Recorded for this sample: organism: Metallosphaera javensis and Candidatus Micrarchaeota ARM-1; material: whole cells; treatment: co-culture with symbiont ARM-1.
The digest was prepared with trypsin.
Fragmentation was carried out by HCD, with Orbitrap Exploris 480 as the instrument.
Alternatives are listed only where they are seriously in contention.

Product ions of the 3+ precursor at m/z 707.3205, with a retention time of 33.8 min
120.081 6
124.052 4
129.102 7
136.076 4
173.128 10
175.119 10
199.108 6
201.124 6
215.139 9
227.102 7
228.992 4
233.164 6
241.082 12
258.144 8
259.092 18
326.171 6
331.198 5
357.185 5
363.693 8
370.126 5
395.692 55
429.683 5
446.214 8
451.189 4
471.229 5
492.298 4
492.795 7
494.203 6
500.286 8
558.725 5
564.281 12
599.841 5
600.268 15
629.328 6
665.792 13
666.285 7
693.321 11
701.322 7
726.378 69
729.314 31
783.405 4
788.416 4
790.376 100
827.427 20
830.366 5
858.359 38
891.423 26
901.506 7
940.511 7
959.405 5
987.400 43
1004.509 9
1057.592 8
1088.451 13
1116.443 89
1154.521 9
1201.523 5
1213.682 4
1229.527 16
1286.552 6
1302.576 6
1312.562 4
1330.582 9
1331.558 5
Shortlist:
1. RAENEEEEELTPELM[+15.9949]ER [almost certain]
PTMs: oxidation on M15; Mass error: +1.0 ppm; Share of listed intensity explained: 83%; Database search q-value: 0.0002; Order not shown by the fragments: R1-E3, L14-E16
Explained peaks:
175.119,y1+
564.281,y4+
693.321,y5+
790.376,y6+
395.692,y6++
891.423,y7+
446.214,y7++
1004.509,y8+
357.185,b3+
471.229,b4+
600.268,b5+
729.314,b6+
858.359,b7+
429.683,b7++
987.400,b8+
494.203,b8++
1116.443,b9+
558.725,b9++
1229.527,b10+
1330.582,b11+
665.792,b11++
500.286,y4-CH4SO+
629.328,y5-CH4SO+
726.378,y6-CH4SO+
363.693,y6-CH4SO++
827.427,y7-CH4SO+
940.511,y8-CH4SO+
1312.562,b11-H2O+
830.366,a7+
959.405,a8+
1088.451,a9+
1302.576,a11+
701.322,precursor-H2O+++
199.108,internal TP
215.139,internal LT
227.102,internal PE
241.082,internal EE-H2O
259.092,internal EE